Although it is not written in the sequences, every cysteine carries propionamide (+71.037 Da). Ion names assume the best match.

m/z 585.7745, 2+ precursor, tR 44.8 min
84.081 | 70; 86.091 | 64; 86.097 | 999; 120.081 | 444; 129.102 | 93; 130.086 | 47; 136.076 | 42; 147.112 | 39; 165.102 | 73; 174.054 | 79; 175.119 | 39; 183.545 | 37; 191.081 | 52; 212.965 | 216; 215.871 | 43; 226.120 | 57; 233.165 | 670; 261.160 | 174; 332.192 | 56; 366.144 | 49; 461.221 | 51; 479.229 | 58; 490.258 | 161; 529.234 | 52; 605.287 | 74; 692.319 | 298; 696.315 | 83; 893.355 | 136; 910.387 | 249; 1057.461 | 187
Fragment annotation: 147.112 (y1 +K); 332.192 (y3 +QG); 490.258 (y5 +GT); 605.287 (y6 +D); 692.319 (y7 +S); 910.387 (y8 +W[+31.9898]); 1057.461 (y9 +F); 529.234 (y9²⁺); 261.160 (b2 +IF); 479.229 (b3 +W[+31.9898]); 129.102 (y1-H2O); 130.086 (y1-NH3); 893.355 (y8-NH3); 461.221 (b3-H2O); 233.165 (a2); 366.144 (internal-FW[+31.9898]); 84.081 (imm K-NH3); 86.097 (imm L/I); 120.081 (imm F)
Peptide: IFW[+31.9898]SDGTQGK 90%
Mods: dioxidation on W3
Precursor mass error: -0.7 ppm
From protein: Low-density lipoprotein receptor-related protein 2 (LRP2, F1N6H1)
Residues: 1480-1489
Taxon: Bos taurus
Observed mass: 1169.534 Da
Stretches of unproven order: G6-T7, Q8-G9

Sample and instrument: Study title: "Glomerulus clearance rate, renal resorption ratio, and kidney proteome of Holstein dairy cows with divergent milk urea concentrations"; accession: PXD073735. Sample species: Bos taurus. Enzymatic digestion was performed using trypsin. What were the spectra measured on? Q Exactive HF.